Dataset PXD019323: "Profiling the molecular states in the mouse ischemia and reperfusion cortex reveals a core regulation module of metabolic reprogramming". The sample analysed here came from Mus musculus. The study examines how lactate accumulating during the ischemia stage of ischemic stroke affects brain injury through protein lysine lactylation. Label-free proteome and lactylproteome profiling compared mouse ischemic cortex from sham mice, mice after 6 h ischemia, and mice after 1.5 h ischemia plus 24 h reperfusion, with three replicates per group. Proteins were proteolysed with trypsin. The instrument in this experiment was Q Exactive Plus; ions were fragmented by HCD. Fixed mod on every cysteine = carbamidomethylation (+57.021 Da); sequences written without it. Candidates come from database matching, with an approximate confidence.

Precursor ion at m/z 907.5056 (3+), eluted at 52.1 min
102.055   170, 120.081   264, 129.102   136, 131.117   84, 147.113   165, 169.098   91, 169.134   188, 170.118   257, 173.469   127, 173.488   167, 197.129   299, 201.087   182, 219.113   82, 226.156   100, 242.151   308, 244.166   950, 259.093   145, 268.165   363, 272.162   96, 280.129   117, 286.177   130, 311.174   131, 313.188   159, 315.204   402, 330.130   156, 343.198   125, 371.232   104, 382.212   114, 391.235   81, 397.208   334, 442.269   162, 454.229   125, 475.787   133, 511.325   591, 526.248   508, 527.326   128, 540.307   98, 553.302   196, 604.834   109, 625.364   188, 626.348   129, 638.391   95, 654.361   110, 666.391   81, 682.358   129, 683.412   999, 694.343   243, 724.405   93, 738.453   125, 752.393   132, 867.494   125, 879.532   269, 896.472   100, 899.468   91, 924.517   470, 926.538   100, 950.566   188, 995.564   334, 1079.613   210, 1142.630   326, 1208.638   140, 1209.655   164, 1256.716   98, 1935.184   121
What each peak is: {"y1": 147.11, "y2": 244.17, "y3": 315.20, "y5": 511.33, "y6": 625.36, "y7": 738.45, "y8": 867.49, "y9": 924.52, "y10": 995.56, "y11": 1142.63, "b2": 242.15, "b3": 313.19, "b4": 527.33, "b6": 683.41, "b8": 879.53, "b9": 950.57, "b9++": 475.79, "b10": 1079.61, "b10++": 540.31, "b11": 1208.64, "b11++": 604.83, "b12++": 654.36, "y1-H2O": 129.10, "y2-H2O": 226.16, "b6-NH3": 666.39, "b14-H2O++": 724.41, "AP internal": 169.10, "VP-CO internal": 169.13, "VP internal": 197.13, "AE internal": 201.09, "FA internal": 219.11, "EE internal": 259.09, "PVA internal": 268.17, "K[hydroxyisobutyryl]G internal": 272.16, "AK[hydroxyisobutyryl] internal": 286.18, "NPV internal": 311.17, "AEE internal": 330.13, "AK[hydroxyisobutyryl]G internal": 343.20, "K[hydroxyisobutyryl]GV internal": 371.23, "NPVA internal": 382.21, "PVAE internal": 397.21, "AK[hydroxyisobutyryl]GV internal": 442.27, "ELNP internal": 454.23, "PVAEE internal": 526.25, "E immonium": 102.06, "F immonium": 120.08}
Likeliest peptide: LQAK[hydroxyisobutyryl]GVPVAEEVSALFAGELNPVAPK
Confidence: 85%
Next best: -
Modified residues: hydroxyisobutyrylation on K4
Formula: C124H202N30O38
Theoretical neutral mass: 2719.4796 Da
Precursor error: +5.6 ppm
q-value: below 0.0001
Protein: AP-3 complex subunit delta-1 (Ap3d1, O54774)